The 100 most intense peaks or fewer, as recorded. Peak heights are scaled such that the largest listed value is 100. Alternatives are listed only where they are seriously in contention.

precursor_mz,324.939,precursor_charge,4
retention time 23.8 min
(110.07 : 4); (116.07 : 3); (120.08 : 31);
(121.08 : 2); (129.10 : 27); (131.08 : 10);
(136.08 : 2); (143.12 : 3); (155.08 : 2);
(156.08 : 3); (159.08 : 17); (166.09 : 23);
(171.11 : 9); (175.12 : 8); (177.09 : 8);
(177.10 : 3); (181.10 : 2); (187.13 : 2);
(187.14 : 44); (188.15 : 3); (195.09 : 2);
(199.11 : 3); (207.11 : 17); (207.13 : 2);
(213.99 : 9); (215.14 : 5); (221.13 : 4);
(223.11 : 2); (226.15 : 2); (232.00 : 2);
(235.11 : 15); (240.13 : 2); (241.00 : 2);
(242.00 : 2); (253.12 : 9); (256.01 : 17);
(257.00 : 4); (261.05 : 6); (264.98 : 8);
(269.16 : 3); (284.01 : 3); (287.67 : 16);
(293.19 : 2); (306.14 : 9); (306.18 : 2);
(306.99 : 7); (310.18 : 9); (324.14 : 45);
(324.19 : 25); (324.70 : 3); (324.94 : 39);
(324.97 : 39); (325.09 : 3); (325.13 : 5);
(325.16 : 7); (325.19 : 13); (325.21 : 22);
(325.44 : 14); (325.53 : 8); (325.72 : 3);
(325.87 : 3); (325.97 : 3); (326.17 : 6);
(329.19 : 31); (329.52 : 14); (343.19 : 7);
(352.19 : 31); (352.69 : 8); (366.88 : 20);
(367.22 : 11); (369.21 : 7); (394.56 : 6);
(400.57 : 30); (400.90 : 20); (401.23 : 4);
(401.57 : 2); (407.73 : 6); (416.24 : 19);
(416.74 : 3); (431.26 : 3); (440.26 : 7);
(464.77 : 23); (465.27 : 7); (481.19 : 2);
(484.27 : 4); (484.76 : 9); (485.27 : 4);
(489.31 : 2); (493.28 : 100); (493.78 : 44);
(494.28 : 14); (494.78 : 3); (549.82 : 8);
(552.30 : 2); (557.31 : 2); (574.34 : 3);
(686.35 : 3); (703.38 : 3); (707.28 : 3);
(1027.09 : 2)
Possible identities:
1. PTLGPKEGSRVR	very high
Modified residues: none; Calculated mass: 1295.7310 Da; Share of listed intensity explained: 54%; Source protein: Protein-glutamine gamma-glutamyltransferase E (TGM3, Q08188); Species: Homo sapiens; Observed mass: 1295.727 Da; Order not shown by the fragments: G8-V11
Annotated peaks:
mz,ion
175.12,y1
574.34,y5
287.67,y5^2
703.38,y6
352.19,y6^2
416.24,y7^2
464.77,y8^2
310.18,y8^3
493.28,y9^2
329.19,y9^3
549.82,y10^2
366.88,y10^3
400.57,y11^3
199.11,b2
369.21,b4
557.31,y5-NH3
686.35,y6-NH3
343.19,y6-H2O^2
407.73,y7-NH3^2
484.27,y9-H2O^2
484.76,y9-NH3^2
181.10,b2-H2O
171.11,a2
324.94,precursor^4
155.08,internal GP
187.14,internal TL-CO
215.14,internal TL
226.15,internal PK
188.15,internal TL-CO iso1
329.52,y9^3 iso1
352.69,y6^2 iso1
367.22,y10^3 iso1
400.90,y11^3 iso1
401.23,y11^3 iso2
401.57,y11^3 iso3
416.74,y7^2 iso1
465.27,y8^2 iso1
485.27,y9-NH3^2 iso1
493.78,y9^2 iso1
494.28,y9^2 iso2
494.78,y9^2 iso3

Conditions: Species: Homo sapiens. Fragment ions were generated by HCD.